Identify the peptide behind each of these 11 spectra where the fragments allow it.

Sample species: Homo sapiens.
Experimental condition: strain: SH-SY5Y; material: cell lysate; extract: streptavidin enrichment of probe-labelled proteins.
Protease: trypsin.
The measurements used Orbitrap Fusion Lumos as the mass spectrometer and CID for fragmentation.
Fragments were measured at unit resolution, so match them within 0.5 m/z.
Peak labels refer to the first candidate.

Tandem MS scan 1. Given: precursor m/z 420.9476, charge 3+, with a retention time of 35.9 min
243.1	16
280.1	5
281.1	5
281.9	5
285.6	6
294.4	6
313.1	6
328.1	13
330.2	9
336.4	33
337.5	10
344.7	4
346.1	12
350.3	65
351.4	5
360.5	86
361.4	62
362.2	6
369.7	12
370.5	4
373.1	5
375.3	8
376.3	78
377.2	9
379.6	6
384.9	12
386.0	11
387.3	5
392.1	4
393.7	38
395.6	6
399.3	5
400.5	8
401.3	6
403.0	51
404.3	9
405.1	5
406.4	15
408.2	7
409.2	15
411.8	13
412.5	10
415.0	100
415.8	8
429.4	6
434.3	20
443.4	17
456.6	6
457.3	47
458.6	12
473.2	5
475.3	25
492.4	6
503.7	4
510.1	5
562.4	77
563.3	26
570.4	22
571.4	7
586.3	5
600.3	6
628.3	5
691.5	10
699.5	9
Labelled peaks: 376.3 y1 | 475.3 y2 | 562.4 y3 | 691.5 y4 | 346.1 y4++ | 403.0 y5++ | 457.3 b2 | 570.4 b3 | 699.5 b4 | 350.3 b4++ | 393.7 b5++ | 443.4 b6++ | 384.9 b5-H2O++ | 434.3 b6-H2O++ | 429.4 a2 | 415.0 parent-H2O+++ | 377.2 y1 M+1 | 563.3 y3 M+1 | 571.4 b3 M+1
Best match: VK[+229.1629]IESVK[+229.1629] (highly likely)
Elemental formula: C52[13C]8H107N11[15N]2O15
Calculated monoisotopic mass: 1259.8219 Da
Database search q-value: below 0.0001

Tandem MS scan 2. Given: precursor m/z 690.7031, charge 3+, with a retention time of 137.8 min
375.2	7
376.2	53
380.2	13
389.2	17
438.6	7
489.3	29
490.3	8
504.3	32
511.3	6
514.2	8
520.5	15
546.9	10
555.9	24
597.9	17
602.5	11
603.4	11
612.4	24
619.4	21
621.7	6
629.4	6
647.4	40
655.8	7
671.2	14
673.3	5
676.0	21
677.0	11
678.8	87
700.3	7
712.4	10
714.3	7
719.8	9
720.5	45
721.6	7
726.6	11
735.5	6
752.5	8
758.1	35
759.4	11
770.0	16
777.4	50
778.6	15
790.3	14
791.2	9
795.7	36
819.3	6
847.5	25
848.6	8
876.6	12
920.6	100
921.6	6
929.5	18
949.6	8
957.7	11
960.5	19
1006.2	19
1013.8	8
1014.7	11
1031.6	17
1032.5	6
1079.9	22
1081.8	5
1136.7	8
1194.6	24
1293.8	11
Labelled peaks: 376.2 y1 | 504.3 y2 | 619.4 y3 | 720.5 y4 | 777.4 y5 | 389.2 y5++ | 876.6 y6 | 520.5 y7++ | 555.9 y8++ | 612.4 y9++ | 929.5 y15++ | 514.2 b5 | 629.4 b6 | 700.3 b7 | 847.5 b8 | 960.5 b9 | 1031.6 b10 | 1194.6 b11 | 597.9 b11++ | 1293.8 b12 | 647.4 b12++ | 676.0 b13++ | 726.6 b14++ | 759.4 y5-H2O | 546.9 y8-H2O++ | 603.4 y9-H2O++ | 712.4 y11-H2O++ | 770.0 y12-H2O++ | 920.6 y15-H2O++ | 778.6 y5 M+1 | 848.6 b8 M+1 | 1032.5 b10 M+1
Best match: VLSDVDAFIAYVGTDQK[+229.1629] (almost certain)
Elemental formula: C91[13C]4H149N20[15N]O30
Calculated monoisotopic mass: 2069.0884 Da
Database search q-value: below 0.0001

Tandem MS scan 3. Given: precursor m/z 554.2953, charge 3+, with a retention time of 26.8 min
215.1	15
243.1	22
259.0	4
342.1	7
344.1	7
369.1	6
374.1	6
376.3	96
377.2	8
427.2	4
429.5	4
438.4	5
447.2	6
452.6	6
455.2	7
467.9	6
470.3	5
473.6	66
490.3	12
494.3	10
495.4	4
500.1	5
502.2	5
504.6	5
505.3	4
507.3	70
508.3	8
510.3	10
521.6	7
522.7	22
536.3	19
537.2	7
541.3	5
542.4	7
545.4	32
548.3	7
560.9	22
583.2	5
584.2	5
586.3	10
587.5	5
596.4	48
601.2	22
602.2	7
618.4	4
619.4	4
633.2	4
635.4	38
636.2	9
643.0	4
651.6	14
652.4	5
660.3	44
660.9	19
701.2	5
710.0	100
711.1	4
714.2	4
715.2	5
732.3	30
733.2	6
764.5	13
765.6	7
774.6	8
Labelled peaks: 376.3 y1 | 490.3 y2 | 619.4 y3 | 510.3 y6++ | 560.9 y7++ | 596.4 y8++ | 660.3 y9++ | 710.0 y10++ | 473.6 y10+++ | 774.6 y11++ | 243.1 b2 | 342.1 b3 | 470.3 b4 | 541.3 b5 | 586.3 b10++ | 601.2 y3-H2O | 215.1 a2 | 377.2 y1 M+1 | 602.2 y3-H2O M+1
Best match: LEVQATDREENK[+229.1629] (almost certain)
Elemental formula: C66[13C]4H118N19[15N]O26
Calculated monoisotopic mass: 1659.8631 Da
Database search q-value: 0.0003

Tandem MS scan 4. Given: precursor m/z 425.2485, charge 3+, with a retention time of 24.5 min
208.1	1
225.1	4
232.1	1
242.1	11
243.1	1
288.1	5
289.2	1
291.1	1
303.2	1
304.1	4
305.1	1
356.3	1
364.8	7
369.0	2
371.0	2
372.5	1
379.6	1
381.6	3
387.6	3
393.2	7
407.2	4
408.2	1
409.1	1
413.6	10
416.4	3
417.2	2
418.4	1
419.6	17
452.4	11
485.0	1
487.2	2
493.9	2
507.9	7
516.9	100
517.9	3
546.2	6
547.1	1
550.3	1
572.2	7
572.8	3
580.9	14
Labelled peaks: 288.1 y2 | 546.2 y4 | 452.4 y5++ | 516.9 y6++ | 580.9 y7++ | 242.1 b2 | 371.0 b3 | 364.8 b4++ | 225.1 b2-NH3 | 419.6 parent-H2O+++ | 547.1 y4 M+1
Best match: LQEK[+229.1629]EELR (almost certain)
Elemental formula: C52[13C]4H97N14[15N]O18
Calculated monoisotopic mass: 1272.7241 Da
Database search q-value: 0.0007

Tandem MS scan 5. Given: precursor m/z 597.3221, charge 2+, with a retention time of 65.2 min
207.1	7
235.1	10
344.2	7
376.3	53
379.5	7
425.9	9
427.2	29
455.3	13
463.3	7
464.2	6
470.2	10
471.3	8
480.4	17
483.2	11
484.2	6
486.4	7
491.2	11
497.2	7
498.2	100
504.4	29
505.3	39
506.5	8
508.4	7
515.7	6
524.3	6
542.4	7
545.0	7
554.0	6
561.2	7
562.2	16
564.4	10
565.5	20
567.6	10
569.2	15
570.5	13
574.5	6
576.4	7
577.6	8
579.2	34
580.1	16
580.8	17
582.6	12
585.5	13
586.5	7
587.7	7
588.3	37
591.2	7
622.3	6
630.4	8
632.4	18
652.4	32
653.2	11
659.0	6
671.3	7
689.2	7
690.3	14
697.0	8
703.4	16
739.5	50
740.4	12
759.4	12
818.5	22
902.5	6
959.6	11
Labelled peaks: 376.3 y1 | 504.4 y2 | 632.4 y3 | 703.4 y4 | 425.9 y5++ | 344.2 b3 | 491.2 b4 | 562.2 b5 | 690.3 b6 | 818.5 b7 | 486.4 y2-H2O | 463.3 a4 | 588.3 parent-H2O++
Best match: DLDFAQQK[+229.1629] (almost certain)
Elemental formula: C50[13C]4H85N12[15N]O17
Calculated monoisotopic mass: 1192.6291 Da
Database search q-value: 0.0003

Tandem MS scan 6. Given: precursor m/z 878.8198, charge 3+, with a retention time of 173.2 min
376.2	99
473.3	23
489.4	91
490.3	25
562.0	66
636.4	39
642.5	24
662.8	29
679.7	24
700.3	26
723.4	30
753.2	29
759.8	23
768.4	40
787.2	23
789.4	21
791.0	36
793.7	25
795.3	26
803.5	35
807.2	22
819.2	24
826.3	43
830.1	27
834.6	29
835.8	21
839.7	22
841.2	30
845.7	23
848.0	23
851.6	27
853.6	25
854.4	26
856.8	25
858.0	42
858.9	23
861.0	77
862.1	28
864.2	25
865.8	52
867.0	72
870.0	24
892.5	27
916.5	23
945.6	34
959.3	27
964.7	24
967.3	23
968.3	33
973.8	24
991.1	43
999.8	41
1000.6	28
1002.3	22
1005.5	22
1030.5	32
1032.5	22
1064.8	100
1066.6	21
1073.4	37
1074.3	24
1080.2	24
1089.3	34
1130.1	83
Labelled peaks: 376.2 y1 | 489.4 y2 | 636.4 y3 | 723.4 y4 | 851.6 y5 | 964.7 y6 | 968.3 y16++ | 1032.5 y17++ | 1089.3 y18++ | 700.3 b7 | 835.8 b17++ | 892.5 b18++ | 1073.4 b21++ | 1130.1 b22++ | 834.6 y5-NH3 | 991.1 b20-H2O++ | 1064.8 b21-H2O++ | 490.3 y2 M+1
Best match: TATALLESPLSATVEDALQSFLK[+229.1629] (almost certain)
Elemental formula: C115[13C]4H197N26[15N]O39
Calculated monoisotopic mass: 2633.4367 Da
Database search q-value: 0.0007

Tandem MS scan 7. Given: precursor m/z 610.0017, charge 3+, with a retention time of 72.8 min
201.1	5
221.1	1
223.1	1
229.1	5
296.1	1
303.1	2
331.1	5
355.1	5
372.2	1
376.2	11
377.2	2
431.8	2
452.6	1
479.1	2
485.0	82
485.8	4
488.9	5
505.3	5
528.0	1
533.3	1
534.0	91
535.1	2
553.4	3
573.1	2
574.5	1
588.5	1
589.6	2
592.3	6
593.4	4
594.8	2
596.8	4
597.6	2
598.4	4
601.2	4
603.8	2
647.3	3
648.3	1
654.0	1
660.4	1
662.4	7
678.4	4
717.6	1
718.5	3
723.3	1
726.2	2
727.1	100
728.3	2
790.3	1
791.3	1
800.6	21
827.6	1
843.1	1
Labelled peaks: 505.3 y2 | 431.8 y3++ | 488.9 y4++ | 553.4 y5++ | 596.8 y6++ | 678.4 y7++ | 485.0 y8+++ | 800.6 y9++ | 534.0 y9+++ | 229.1 b2 | 662.4 b9++ | 201.1 a2 | 376.2 y1 or b3 | 727.1 y8++ or b10++
Best match: DIFPYSENK[+229.1629]EK[+229.1629] (almost certain)
Elemental formula: C78[13C]8H132N16[15N]2O25
Calculated monoisotopic mass: 1826.9820 Da
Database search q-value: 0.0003

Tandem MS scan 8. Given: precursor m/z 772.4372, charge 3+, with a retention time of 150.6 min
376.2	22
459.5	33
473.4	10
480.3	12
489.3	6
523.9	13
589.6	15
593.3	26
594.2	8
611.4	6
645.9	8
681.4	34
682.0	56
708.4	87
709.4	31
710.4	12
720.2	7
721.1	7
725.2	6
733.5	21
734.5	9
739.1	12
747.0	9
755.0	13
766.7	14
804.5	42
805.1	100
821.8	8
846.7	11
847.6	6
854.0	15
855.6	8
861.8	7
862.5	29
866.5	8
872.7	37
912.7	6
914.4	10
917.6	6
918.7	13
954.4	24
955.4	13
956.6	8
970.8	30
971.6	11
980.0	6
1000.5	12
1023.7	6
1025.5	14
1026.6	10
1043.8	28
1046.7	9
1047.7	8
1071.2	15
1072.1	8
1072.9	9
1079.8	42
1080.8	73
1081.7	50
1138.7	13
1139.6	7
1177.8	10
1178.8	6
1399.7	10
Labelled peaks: 376.2 y1 | 733.5 y2 | 846.7 y3 | 917.6 y4 | 459.5 y4++ | 1046.7 y5 | 523.9 y5++ | 1177.8 y6 | 589.6 y6++ | 645.9 y7++ | 681.4 y8++ | 739.1 y9++ | 804.5 y10++ | 861.8 y11++ | 918.7 y12++ | 1000.5 y13++ | 480.3 b2 | 593.3 b3 | 708.4 b4 | 954.4 b6 | 1025.5 b7 | 1138.7 b8 | 970.8 b13++ | 766.7 parent-H2O+++ | 594.2 b3 M+1 | 709.4 b4 M+1 | 734.5 y2 M+1 | 847.6 y3 M+1 | 955.4 b6 M+1 | 1026.6 b7 M+1 | 1047.7 y5 M+1 | 1139.6 b8 M+1 | 1178.8 y6 M+1
Best match: [+229.1629]-SYLN[+0.9840]MDAIMEAIK[+229.1629]K[+229.1629] (almost certain)
Elemental formula: C95[13C]12H178N19[15N]3O29S2
Calculated monoisotopic mass: 2314.2885 Da
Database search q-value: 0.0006

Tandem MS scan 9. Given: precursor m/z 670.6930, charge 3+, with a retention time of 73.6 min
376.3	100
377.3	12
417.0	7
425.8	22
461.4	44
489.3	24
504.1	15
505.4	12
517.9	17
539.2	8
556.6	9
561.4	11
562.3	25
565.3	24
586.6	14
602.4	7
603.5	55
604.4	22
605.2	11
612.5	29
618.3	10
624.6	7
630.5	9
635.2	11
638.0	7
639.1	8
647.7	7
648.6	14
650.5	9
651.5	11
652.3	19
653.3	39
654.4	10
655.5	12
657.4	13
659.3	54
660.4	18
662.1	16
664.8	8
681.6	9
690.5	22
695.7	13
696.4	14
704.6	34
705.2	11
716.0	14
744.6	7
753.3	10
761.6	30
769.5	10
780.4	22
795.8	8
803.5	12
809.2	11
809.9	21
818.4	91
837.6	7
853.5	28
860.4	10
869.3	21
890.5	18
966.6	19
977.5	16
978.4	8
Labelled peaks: 376.3 y1 | 489.3 y2 | 603.5 y3 | 869.3 y14++ | 612.5 b11++ | 704.6 b13++ | 761.6 b14++ | 818.4 b15++ | 377.3 y1 M+1 | 604.4 y3 M+1
Best match: LC[+57.0215]PTHADSLNNLANIK[+229.1629] (almost certain)
Elemental formula: C83[13C]4H145N24[15N]O27S
Calculated monoisotopic mass: 2009.0567 Da
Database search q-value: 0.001

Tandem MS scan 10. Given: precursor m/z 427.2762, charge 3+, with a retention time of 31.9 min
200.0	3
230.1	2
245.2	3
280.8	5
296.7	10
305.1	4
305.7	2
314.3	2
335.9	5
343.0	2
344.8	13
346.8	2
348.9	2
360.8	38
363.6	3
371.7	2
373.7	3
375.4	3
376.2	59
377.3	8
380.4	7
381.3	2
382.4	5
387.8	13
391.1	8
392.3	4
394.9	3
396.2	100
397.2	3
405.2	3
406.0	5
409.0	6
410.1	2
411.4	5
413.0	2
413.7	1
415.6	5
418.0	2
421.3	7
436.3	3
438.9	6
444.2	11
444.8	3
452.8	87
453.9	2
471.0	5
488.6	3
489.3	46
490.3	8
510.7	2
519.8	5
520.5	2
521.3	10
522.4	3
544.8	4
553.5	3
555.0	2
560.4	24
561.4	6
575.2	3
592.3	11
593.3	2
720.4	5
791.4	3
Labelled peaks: 376.2 y1 | 489.3 y2 | 560.4 y3 | 344.8 y4++ | 380.4 y5++ | 521.3 b2 | 592.3 b3 | 296.7 b3++ | 720.4 b4 | 360.8 b4++ | 791.4 b5 | 396.2 b5++ | 452.8 b6++ | 444.2 b6-NH3++ or b6-H2O++ | 377.3 y1 M+1 | 490.3 y2 M+1 | 522.4 b2 M+1 | 561.4 y3 M+1 | 593.3 b3 M+1
Best match: K[+229.1629]YAQAIK[+229.1629] (more likely than not); else [+229.1629]-KYAQAIK[+229.1629] (less likely)
Same sequence; the site is what is uncertain.

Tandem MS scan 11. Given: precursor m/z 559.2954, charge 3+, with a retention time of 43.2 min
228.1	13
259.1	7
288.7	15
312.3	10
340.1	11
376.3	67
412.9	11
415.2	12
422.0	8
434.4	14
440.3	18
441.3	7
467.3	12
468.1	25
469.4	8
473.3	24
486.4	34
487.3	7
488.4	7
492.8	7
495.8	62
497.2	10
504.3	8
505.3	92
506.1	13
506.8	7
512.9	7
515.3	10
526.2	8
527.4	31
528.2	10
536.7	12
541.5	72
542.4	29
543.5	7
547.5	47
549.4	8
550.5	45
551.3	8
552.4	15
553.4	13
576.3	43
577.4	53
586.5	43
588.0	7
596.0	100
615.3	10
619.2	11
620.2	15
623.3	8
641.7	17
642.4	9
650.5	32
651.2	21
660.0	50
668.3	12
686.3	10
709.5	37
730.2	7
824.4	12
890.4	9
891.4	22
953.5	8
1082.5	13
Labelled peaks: 376.3 y1 | 505.3 y2 | 576.3 y3 | 288.7 y3++ | 495.8 y6++ | 552.4 y7++ | 596.0 y8++ | 660.0 y9++ | 709.5 y10++ | 259.1 b2 | 686.3 b6 | 422.0 b7++ | 486.4 b8++ | 550.5 b9++ | 586.5 b10++ | 340.1 b3-H2O | 468.1 b4-H2O | 668.3 b6-H2O | 824.4 b7-H2O | 412.9 b7-H2O++ | 953.5 b8-H2O | 1082.5 b9-H2O | 577.4 b10-H2O++ | 506.1 y2 M+1
Best match: EEVQSLREEAEK[+229.1629] (almost certain)
Elemental formula: C67[13C]4H119N18[15N]O27
Calculated monoisotopic mass: 1674.8627 Da
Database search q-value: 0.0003